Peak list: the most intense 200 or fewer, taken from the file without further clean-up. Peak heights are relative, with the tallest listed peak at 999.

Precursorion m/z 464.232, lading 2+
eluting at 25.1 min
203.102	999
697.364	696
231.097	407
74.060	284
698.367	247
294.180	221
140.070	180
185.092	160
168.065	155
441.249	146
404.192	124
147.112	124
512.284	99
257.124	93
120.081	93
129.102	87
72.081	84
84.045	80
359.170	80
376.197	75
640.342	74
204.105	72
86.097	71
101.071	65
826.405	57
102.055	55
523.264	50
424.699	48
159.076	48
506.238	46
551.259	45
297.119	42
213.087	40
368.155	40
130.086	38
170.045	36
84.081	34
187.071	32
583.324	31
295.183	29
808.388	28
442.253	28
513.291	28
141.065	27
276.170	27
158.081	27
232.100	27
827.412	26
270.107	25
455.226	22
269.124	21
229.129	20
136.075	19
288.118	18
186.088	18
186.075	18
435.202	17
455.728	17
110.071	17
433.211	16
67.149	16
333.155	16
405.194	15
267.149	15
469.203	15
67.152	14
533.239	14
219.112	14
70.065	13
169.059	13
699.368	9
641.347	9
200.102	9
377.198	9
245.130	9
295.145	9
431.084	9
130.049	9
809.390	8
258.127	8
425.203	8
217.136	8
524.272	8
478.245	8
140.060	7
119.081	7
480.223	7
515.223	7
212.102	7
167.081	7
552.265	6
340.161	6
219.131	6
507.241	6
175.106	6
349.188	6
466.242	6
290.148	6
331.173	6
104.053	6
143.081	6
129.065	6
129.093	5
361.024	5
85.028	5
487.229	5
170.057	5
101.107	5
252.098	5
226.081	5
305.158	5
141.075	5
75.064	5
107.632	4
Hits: {"TEGAGAFFK": 0.98}
Modifications: none | Intensity explained: 72% | Backbone bonds with an ion: 7 of 8 | Observed mass: 926.449 Da | Stretches of unproven order: A4-G5
Assigned peaks:
  203.102 a2
  697.364 y7
  231.097 b2
  74.060 a1
  698.367 y7 13C
  294.180 y2
  441.249 y3
  147.112 y1
  512.284 y4
  257.124 GAGA internal
  120.081 imm(F)
  129.102 y1-18
  84.045 imm(E-18)
  640.342 y6
  204.105 a2 13C
  101.071 GA-28 internal
  826.405 y8
  102.055 imm(E)
  159.076 EG-28 internal
  213.087 b2-18
  130.086 y1-17
  84.081 imm(K-17)
  187.071 EG internal
  295.183 y2 13C
  808.388 y8-18
  442.253 y3 13C
  513.291 y4 13C
  276.170 y2-18
  232.100 b2 13C
  827.412 y8 13C
  270.107 b3-18
  455.226 parent-18(2+)
  288.118 b3
  186.088 GAG internal
  455.728 parent-18(2+) 13C
  267.149 FF-28 internal
  469.203 b6-18
  219.112 AF internal
  169.059 EG-18 internal
  699.368 y7 13C2
  641.347 y6 13C
  200.102 AGA internal
  295.145 FF internal
  809.390 y8-18 13C
  258.127 GAGA internal 13C
  349.188 y7(2+)
  129.065 GA internal
  101.107 imm(K)
  75.064 a1 13C

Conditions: Comparative proteomics of salivary glands from two phytophagous stink bugs, the invasive brown marmorated stink bug and the native southern green stink bug, to characterise salivary proteins potentially involved in plant-insect interactions. Salivary glands were dissected from mature females of each species and analysed by LC-MS/MS. Peptides were generated by digestion with trypsin. Run on Q Exactive Plus.